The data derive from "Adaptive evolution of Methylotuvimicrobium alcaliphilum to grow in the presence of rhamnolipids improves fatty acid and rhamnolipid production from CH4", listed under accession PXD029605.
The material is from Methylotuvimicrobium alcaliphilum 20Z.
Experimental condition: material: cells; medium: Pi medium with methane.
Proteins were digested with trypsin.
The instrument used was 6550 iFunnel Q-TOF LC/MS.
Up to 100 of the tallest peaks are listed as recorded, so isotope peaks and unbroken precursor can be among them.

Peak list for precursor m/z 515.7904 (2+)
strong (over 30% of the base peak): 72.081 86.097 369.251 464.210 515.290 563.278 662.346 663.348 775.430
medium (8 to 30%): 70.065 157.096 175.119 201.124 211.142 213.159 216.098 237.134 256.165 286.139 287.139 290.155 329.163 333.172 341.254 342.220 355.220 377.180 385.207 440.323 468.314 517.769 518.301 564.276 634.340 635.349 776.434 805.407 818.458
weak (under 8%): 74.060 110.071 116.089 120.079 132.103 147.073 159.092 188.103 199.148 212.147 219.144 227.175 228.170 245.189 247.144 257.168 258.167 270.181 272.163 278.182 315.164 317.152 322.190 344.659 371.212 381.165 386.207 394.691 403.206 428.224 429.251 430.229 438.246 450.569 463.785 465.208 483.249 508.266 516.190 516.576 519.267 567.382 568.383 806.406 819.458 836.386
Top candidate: VGVIVVSSDR
Confidence: 90%
Modifications: none | Matched intensity: 52% | Bond coverage: 7 of 9 | Protein match: ATP synthase gamma chain (atpG, G4SWW8) | Protein's organism: Methylotuvimicrobium alcaliphilum
Annotation: 175.119: y1, 377.180: y3, 464.210: y4, 563.278: y5, 662.346: y6, 775.430: y7, 157.096: b2, 256.165: b3, 369.251: b4, 468.314: b5, 567.382: b6, 228.170: a3, 341.254: a4, 440.323: a5, 213.159: int(VI), 270.181: int(GVI), 72.081: immonium V, 86.097: immonium L/I, 257.168: b3 13C, 663.348: y6 13C, 776.434: y7 13C